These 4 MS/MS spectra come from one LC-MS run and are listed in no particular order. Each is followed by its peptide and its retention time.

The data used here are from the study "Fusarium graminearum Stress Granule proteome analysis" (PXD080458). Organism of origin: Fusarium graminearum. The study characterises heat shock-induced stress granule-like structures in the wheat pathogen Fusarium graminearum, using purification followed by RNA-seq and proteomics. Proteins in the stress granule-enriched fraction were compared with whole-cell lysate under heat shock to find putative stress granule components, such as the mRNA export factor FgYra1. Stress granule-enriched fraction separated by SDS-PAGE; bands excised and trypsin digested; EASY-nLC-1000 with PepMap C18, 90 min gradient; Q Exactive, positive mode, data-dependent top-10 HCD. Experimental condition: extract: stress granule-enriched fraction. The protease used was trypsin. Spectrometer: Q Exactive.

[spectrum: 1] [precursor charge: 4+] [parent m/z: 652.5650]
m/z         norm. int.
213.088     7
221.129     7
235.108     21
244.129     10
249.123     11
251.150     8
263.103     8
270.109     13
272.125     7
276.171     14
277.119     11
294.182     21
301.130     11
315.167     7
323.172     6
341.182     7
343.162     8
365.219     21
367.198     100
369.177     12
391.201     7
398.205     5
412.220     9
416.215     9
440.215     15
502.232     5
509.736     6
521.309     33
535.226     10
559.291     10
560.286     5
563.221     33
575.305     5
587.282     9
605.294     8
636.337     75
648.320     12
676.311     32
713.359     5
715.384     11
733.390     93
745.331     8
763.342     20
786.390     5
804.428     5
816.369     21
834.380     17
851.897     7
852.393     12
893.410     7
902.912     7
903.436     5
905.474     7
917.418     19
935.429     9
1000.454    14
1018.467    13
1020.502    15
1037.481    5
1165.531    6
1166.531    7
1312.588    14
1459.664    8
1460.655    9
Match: DFYHLSATTFEFKDTAPN[Deamidated]GVAFK
Confidence: high
Other candidates: n/a
Peak identities: {"int(PN[Deamidated])": 213.09, "int(TF-CO)": 221.13, "a_2": 235.11, "int(KD)": 244.13, "int(TF)": 249.12, "int(HL)": 251.15, "b_2": 263.10, "int(PN[Deamidated]G)": 270.11, "int(N[Deamidated]GV)": 272.13, "y_2-H2O": 276.17, "int(FE)": 277.12, "y_2": 294.18, "int(YH)": 301.13, "int(N[Deamidated]GVA)": 343.16, "y_3": 365.22, "y_7^2": 367.20, "int(PN[Deamidated]GV)": 369.18, "int(FKD)": 391.20, "int(KDTA)": 416.22, "int(PN[Deamidated]GVA)": 440.22, "b_9-H2O^2": 509.74, "y_5": 521.31, "b_4": 563.22, "int(PN[Deamidated]GVAF)": 587.28, "y_6": 636.34, "a_5": 648.32, "b_5": 676.31, "y_7": 733.39, "b_6-H2O": 745.33, "b_6": 763.34, "y_14^2": 786.39, "y_8": 804.43, "b_7-H2O": 816.37, "b_7": 834.38, "b_14^2": 851.90, "b_14^2 M+1": 852.39, "b_15-H2O^2": 893.41, "y_9": 905.47, "b_8-H2O": 917.42, "b_8": 935.43, "b_9-H2O": 1018.47, "y_10": 1020.50, "b_10-H2O": 1165.53, "b_10-H2O M+1": 1166.53, "b_11": 1312.59, "b_12": 1459.66, "b_12 M+1": 1460.66}
Retention time: 54.5 min

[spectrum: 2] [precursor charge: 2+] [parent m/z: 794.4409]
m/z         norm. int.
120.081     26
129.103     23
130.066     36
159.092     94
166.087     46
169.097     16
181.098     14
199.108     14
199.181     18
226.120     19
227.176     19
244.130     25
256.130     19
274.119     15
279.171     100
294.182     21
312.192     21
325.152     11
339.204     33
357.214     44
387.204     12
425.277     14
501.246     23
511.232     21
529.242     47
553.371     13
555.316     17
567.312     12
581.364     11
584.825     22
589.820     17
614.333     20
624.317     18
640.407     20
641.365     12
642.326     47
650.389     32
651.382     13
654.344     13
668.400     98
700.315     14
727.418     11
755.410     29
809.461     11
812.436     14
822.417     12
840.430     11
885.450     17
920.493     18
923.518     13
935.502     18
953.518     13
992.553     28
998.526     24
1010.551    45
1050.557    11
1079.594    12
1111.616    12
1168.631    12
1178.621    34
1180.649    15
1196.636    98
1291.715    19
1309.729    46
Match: DKLPTLPASSWILF
Confidence: high
Other candidates: n/a
Peak identities: {"imm F": 120.08, "imm W": 159.09, "y_1": 166.09, "int(PA)": 169.10, "int(PT-H2O)": 181.10, "int(PT)": 199.11, "int(IL-CO)": 199.18, "b_2-H2O": 226.12, "int(IL)": 227.18, "b_2": 244.13, "int(PAS)": 256.13, "int(SW)": 274.12, "y_2": 279.17, "int(LPT-H2O)": 294.18, "int(LPT)": 312.19, "b_3-H2O": 339.20, "b_3": 357.21, "int(SWI)": 387.20, "int(LPTL)": 425.28, "int(PASSW)": 529.24, "b_5": 555.32, "int(PTLPAS)": 567.31, "b_11-H2O^2": 589.82, "a_6": 640.41, "int(PASSWI)": 642.33, "b_6-H2O": 650.39, "b_6": 668.40, "y_8": 920.49, "b_9": 923.52, "b_10-H2O": 992.55, "b_10": 1010.55, "b_11-H2O": 1178.62, "b_11": 1196.64, "b_12-H2O": 1291.72, "b_12": 1309.73}
Retention time: 73.2 min

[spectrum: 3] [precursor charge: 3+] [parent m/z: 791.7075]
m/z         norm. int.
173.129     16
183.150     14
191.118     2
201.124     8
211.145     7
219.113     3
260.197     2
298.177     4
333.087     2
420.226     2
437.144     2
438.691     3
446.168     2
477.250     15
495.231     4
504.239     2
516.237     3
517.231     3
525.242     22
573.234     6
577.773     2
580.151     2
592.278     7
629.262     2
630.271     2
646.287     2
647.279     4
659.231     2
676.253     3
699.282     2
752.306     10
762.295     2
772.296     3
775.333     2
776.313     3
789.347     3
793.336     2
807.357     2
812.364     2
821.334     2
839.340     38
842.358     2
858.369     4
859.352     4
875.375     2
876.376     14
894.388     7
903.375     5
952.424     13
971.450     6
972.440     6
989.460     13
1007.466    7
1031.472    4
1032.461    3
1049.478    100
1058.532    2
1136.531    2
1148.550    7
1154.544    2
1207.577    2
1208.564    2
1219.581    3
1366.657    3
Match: TVDNSFETLFAVPLSC[Carbamidomethyl]DGC[Carbamidomethyl]IK
Confidence: high
Other candidates: n/a
Peak identities: {"a_2": 173.13, "int(PL-CO)": 183.15, "int(FA-CO)": 191.12, "b_2": 201.12, "int(PL)": 211.15, "int(FA)": 219.11, "y_2": 260.20, "int(PLS)": 298.18, "int(C[Carbamidomethyl]DG)": 333.09, "y_3": 420.23, "int(DGC[Carbamidomethyl]I)": 446.17, "y_4": 477.25, "y_9-H2O^2": 516.24, "b_5": 517.23, "y_9^2": 525.24, "int(PLSC[Carbamidomethyl]D)": 573.23, "y_5": 592.28, "b_6-H2O": 646.29, "b_6-NH3": 647.28, "y_6": 752.31, "b_7-H2O": 775.33, "b_7-NH3": 776.31, "b_7": 793.34, "y_7-H2O": 821.33, "y_7": 839.34, "b_8-H2O": 876.38, "b_8": 894.39, "y_8": 952.42, "b_9-H2O": 989.46, "b_9": 1007.47, "y_9-H2O": 1031.47, "y_9-NH3": 1032.46, "y_9": 1049.48, "y_20^2": 1136.53, "y_10": 1148.55, "b_10": 1154.54, "b_11-H2O": 1207.58, "b_11-NH3": 1208.56, "y_11": 1219.58, "y_12": 1366.66}
Retention time: 65.5 min

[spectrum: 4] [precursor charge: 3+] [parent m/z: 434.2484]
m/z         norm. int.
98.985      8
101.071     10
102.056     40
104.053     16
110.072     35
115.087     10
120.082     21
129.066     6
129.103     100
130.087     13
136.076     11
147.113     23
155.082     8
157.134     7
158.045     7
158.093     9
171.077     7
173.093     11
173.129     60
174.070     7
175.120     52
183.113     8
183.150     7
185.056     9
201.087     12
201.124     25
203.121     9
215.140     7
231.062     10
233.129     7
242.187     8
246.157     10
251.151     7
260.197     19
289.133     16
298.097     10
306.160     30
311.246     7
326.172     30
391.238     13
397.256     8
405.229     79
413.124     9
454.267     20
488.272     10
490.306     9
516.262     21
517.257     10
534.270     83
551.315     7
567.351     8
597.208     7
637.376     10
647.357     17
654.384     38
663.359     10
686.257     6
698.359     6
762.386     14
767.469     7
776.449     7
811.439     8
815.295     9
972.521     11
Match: SLKPLDIEVMR
Confidence: high
Other candidates: n/a
Peak identities: {"imm E": 102.06, "imm M": 104.05, "y_1-NH3": 158.09, "a_2": 173.13, "y_1": 175.12, "b_2-H2O": 183.11, "b_2": 201.12, "y_3^2": 203.12, "int(LK)": 242.19, "y_2-NH3": 289.13, "y_2": 306.16, "int(PLD)": 326.17, "y_3": 405.23, "int(KPLD)": 454.27, "y_4-H2O": 516.26, "y_4": 534.27, "y_5": 647.36, "b_6": 654.38, "y_6": 762.39, "b_7": 767.47, "y_8": 972.52}
Retention time: 43.7 min